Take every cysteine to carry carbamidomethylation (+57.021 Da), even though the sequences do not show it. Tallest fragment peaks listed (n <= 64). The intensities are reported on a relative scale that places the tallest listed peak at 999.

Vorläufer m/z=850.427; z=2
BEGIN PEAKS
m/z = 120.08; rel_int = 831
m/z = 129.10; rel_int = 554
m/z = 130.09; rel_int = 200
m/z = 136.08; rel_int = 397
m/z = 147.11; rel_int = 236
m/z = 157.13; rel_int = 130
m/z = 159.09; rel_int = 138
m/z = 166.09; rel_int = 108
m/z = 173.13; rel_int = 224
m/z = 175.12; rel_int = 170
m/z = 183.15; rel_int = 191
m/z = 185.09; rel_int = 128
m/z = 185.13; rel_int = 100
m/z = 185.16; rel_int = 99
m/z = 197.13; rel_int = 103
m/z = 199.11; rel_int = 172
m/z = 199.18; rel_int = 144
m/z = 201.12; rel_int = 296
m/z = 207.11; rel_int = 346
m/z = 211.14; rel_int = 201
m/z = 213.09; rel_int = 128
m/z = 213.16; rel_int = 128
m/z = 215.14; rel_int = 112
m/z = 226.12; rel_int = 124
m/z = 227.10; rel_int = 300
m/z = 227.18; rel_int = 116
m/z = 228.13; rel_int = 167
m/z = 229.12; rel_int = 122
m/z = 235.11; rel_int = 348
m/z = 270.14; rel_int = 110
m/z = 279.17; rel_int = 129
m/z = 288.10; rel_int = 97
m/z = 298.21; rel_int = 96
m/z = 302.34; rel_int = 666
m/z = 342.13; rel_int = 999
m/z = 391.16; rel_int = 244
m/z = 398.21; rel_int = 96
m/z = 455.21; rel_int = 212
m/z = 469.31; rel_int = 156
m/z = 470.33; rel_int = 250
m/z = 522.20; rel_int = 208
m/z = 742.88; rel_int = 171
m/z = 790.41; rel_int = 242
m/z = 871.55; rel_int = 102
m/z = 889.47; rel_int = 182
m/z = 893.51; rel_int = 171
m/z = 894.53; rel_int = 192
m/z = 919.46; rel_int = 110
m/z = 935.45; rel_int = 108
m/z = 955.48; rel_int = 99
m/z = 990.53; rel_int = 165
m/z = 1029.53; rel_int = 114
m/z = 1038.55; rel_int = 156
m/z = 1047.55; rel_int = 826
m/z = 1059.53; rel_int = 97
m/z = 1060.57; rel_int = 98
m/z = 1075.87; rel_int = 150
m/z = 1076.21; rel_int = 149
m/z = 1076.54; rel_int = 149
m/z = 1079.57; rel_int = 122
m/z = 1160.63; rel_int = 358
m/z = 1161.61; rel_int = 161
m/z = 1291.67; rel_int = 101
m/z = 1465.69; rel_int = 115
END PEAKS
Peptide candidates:
1) SFSSMIGTVCQLLEK, probability 99%
Chemical formula: C73H122N18O24S2 | Calculated monoisotopic mass: 1698.8321 Da | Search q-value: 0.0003
Matched peaks: 147.11 [y1] | 790.41 [y6] | 889.47 [y7] | 990.53 [y8] | 1047.55 [y9] | 1160.63 [y10] | 1291.67 [y11] | 235.11 [b2] | 129.10 [y1-18] | 130.09 [y1-17] | 1029.53 [y9-18] | 391.16 [b4-18] | 522.20 [b5-18] | 207.11 [a2] | 120.08 [imm(F)]

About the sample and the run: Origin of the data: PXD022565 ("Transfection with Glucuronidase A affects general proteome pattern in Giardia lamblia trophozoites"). The sample was taken from Giardia duodenalis assemblage B. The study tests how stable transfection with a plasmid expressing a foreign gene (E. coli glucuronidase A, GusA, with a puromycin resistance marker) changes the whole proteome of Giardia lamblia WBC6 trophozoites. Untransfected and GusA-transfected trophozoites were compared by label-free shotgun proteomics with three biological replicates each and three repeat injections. The sample: strain: WBC6; material: trophozoites; genotype: wild type (untransfected); medium: modified TYI-S-33. Digestion protease: trypsin. Measured on Q Exactive HF (HCD).